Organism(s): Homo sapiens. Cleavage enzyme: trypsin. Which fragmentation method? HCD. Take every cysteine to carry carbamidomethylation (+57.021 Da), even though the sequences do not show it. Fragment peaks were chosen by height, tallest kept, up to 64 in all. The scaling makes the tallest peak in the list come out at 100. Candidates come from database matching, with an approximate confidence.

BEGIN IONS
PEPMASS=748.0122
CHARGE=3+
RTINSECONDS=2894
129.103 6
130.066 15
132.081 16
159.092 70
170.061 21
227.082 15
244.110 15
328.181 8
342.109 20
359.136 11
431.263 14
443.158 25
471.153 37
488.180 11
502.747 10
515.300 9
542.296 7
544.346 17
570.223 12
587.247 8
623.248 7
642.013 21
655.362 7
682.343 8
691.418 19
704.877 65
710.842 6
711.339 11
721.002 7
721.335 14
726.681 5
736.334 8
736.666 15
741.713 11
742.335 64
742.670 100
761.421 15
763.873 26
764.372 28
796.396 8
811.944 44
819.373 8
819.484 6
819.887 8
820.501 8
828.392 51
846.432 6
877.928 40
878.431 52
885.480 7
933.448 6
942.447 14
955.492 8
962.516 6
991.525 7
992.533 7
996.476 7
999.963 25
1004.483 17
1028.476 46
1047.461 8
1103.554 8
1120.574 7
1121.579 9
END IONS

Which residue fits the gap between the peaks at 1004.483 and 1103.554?
Observed difference: 99.071. Matching residue: valine (V). Residue mass: 99.068.

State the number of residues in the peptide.
18 residues in total.

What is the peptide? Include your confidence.
WGDEVEYM[Oxidation]LVSFDHENKK, 99%

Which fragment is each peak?
y1-18 at 129.103, imm W at 159.092, b2 at 244.110, y5^2 at 328.181, b3 at 359.136, b4 at 488.180, y8^2 at 502.747, b5 at 587.247, y5 at 655.362, y11^2 at 682.343, parent-64^3 at 726.681, parent-17^3 at 742.335, parent-17^3 isotope at 742.670, y12^2 at 763.873, y12^2 isotope at 764.372, y13-64^2 at 796.396, y13-17^2 at 819.887, y13^2 at 828.392, y14^2 at 877.928, y14^2 isotope at 878.431, y15-18^2 at 933.448, y15^2 at 942.447, y17-64^2 at 996.476, y16^2 at 999.963, y8 at 1004.483, y17^2 at 1028.476, y9 at 1103.554

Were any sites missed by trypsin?
Count: 1. Location: after K17.

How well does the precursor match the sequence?
The computed m/z is 748.0089; the error is therefore +4.4 ppm.

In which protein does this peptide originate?
Glutamate--cysteine ligase catalytic subunit (GCLC, P48506), residues 47 to 64.